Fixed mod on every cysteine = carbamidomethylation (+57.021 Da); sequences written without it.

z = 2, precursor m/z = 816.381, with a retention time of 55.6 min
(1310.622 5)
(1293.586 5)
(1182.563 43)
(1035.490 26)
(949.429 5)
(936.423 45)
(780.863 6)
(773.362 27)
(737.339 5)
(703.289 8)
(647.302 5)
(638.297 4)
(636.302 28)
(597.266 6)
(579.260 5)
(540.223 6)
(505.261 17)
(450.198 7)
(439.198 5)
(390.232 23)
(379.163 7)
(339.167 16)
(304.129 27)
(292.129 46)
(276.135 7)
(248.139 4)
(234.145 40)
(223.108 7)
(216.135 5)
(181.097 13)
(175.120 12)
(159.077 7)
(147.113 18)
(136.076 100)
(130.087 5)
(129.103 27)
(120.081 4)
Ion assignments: 136.08 [imm. Y], 292.13 [internal-YQ], 936.42 [y(8)], 1182.56 [y(10)], 234.15 [y(2)], 636.30 [y(6)], 304.13 [b(3)-H2O], 129.10 [y(1)-H2O], 773.36 [y(7)], 1035.49 [y(9)], 390.23 [y(4)], 147.11 [y(1)], 505.26 [y(5)], 379.16 [internal-SYQ], 450.20 [b(4)], 276.14 [internal-QF], 159.08 [b(2)], 780.86 [y(13)++], 597.27 [b(5)], 216.14 [y(2)-H2O], 1310.62 [y(11)], 439.20 [internal-YQF], 647.30 [y(11)-NH3++], 1293.59 [y(11)-NH3], 737.34 [y(12)++], 579.26 [b(5)-H2O], 130.09 [y(1)-NH3], 120.08 [imm. F], 248.14 [internal-QF-CO]
Likeliest peptide: ASYQFVYHMDGVSK (0.99)
Share of listed intensity explained: 89% | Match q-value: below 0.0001 | Protein: Energy-dependent translational throttle protein EttA (ettA, A1B3K6) | Position in protein: 2-15

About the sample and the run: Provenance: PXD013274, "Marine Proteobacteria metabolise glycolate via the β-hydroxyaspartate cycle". Sample: Paracoccus denitrificans PD1222. Digestion was done with trypsin. Instrument: Q Exactive.